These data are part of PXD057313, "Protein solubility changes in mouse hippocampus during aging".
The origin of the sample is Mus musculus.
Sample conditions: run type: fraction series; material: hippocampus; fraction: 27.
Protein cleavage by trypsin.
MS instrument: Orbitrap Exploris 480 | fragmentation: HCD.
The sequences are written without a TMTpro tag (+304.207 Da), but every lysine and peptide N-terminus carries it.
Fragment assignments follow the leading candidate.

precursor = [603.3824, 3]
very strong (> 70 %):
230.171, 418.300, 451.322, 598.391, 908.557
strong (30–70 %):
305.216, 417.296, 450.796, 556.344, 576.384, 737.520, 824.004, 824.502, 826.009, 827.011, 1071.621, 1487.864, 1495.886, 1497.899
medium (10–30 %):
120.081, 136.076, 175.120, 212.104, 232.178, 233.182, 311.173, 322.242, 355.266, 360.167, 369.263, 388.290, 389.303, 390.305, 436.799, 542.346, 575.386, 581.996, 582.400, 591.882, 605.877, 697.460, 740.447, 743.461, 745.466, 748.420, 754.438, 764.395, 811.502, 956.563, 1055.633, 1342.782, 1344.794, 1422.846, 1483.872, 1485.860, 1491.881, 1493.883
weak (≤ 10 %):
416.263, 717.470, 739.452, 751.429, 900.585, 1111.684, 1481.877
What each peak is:
908.56: y5
451.32: y1
598.39: y2
450.80: b2++
305.22: whole tag
556.34: b4++
1071.62: y6
737.52: b1
369.26: b1++
605.88: b5++
697.46: y3
811.50: y4
136.08: Imm-Y
120.08: Imm-F
311.17: internal-PNV
900.59: b2
1111.68: b4
Likeliest peptide: KYPNVFK
Match probability: 99%
Other candidates: none found
Calculated monoisotopic mass: 1807.1178 Da | Share of listed intensity explained: 36% | Bonds covered: 6 of 6 | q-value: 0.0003 | Protein match: S-adenosylhomocysteine hydrolase-like protein 1 (Ahcyl1, Q80SW1) | Measured neutral mass: 1807.125 Da